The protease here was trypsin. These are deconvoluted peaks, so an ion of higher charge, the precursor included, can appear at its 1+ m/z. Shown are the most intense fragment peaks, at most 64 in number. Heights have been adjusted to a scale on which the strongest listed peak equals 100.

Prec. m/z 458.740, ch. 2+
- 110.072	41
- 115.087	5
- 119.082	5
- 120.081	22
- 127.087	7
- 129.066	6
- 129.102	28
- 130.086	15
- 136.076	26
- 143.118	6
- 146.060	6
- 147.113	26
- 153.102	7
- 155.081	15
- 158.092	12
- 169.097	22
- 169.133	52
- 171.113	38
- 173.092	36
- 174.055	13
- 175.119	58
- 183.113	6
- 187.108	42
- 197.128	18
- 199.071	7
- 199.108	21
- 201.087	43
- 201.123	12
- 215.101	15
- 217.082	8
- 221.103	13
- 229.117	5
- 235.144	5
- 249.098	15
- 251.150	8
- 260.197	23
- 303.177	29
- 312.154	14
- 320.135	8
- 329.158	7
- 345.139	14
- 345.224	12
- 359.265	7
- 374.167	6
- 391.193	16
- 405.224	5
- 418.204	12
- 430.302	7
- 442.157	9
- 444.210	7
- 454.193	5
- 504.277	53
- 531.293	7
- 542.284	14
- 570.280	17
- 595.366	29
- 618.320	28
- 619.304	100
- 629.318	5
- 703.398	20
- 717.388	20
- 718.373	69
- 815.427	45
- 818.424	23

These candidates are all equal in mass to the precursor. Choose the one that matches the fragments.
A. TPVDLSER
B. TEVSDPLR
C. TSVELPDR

Final answer: A, TPVDLSER. Matched b and y ion counts: 7 for A, 2 for B and 3 for C.

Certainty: almost certain
Ion assignments:
| m/z | ion |
|---|---|
| 158.092 | y1-NH3 |
| 171.113 | a2 |
| 175.119 | y1 |
| 199.108 | b2 |
| 312.154 | int. PVD |
| 374.167 | y3-NH3 |
| 391.193 | y3 |
| 504.277 | y4 |
| 619.304 | y5 |
| 718.373 | y6 |
| 815.427 | y7 |